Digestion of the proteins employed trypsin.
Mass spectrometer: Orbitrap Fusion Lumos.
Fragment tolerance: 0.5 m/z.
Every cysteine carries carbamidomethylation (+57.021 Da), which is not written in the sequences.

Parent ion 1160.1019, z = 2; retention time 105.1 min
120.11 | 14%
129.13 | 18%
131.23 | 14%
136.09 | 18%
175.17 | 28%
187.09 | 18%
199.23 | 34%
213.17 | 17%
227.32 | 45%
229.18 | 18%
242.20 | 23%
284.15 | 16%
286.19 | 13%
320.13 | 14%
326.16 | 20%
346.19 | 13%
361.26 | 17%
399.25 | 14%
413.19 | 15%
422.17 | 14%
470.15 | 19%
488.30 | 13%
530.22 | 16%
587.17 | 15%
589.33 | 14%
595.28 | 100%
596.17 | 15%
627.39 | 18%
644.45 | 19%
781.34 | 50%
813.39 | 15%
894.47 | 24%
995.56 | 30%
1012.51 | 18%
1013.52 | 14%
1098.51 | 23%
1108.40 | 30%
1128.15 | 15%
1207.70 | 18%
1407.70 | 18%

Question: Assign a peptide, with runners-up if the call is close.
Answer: LIVEGDDAVAEVLTLWPHADR (confidence 0.99)

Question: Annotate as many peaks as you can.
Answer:
ion	m/z
y1	175.17
y3	361.26
y5	595.28
y6	781.34
y8	995.56
y10	1207.70
y12	1407.70
b2	227.32
b3	326.16
b6	627.39
b8	813.39
a2	199.23
y7 or b9-H2O	894.47
y5 iso1	596.17